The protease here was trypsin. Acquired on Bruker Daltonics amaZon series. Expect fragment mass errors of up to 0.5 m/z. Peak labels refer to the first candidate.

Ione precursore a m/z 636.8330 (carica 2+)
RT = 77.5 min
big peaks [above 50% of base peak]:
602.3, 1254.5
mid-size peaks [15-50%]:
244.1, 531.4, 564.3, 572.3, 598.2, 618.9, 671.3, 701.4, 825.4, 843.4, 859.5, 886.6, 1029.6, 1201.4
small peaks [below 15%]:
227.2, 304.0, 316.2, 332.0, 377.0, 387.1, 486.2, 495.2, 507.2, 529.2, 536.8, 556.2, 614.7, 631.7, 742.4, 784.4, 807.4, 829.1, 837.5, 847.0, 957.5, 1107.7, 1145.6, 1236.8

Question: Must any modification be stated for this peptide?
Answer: No.

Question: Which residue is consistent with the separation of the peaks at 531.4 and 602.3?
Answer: It works out to 70.9, which fits alanine (A) (residue mass 71.0).

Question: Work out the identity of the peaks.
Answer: y2 +PK (244.1); y4 +TW (531.4); y5 +A (602.3); y6 +V (701.4); y8 +GQ (886.6); y9 +A (957.5); y10²⁺ +D (536.8); b3 +LSD (316.2); b4 +A (387.1); b6 +GQ (572.3); b7 +V (671.3); b8 +A (742.4); b9 +T (843.4); b10 +W (1029.6); y2-NH3 (227.2); b9-H2O (825.4)

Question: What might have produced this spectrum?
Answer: {"LSDAGQVATWPK": "secure"}

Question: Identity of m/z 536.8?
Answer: The signal at m/z 536.8 corresponds to y10²⁺, namely the last 10 residues (DAGQVATWPK), charge 2+.

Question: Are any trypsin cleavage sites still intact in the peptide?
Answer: No missed cleavages.

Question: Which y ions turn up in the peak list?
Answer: y2, y4, y5, y6, y8, y9 and y10.

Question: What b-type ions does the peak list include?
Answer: b3, b4, b6, b7, b8, b9 and b10.